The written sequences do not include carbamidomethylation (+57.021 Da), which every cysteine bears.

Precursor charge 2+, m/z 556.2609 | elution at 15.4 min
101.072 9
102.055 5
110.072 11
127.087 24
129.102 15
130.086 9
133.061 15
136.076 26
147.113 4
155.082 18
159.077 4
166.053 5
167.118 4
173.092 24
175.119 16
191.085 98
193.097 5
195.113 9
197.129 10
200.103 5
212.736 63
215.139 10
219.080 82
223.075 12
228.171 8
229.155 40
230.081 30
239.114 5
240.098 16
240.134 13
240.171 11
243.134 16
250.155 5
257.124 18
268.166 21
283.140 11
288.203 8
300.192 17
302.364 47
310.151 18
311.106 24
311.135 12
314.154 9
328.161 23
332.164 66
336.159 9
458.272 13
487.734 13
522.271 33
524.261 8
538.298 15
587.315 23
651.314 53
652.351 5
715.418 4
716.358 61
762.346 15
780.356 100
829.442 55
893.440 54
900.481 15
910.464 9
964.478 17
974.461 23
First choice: M[Oxidation]ALEESM[Oxidation]IR, near certain, 99%
Elemental formula: C44H78N12O17S2
Calculated mass: 1110.5049 Da
Species: Legionella pneumophila
Neutral mass: 1110.507 Da
Labelled peaks:
780.356: y6
191.085: a2
219.080: b2
332.164: b3
716.358: y6-CH4SO
829.442: y7-CH4SO
893.440: y7
651.314: y5
522.271: y4
587.315: y5-CH4SO
268.166: b3-CH4SO
155.082: b2-CH4SO
964.478: y8
175.119: y1
762.346: y6-H2O
900.481: y8-CH4SO
458.272: y4-CH4SO
314.154: b3-H2O
524.261: p-CH4SO++
288.203: y2
102.055: E immonium

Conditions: Species sampled: Legionella pneumophila. Peptides were generated by digestion with trypsin. MS2 spectra: HCD, acquired on Q Exactive.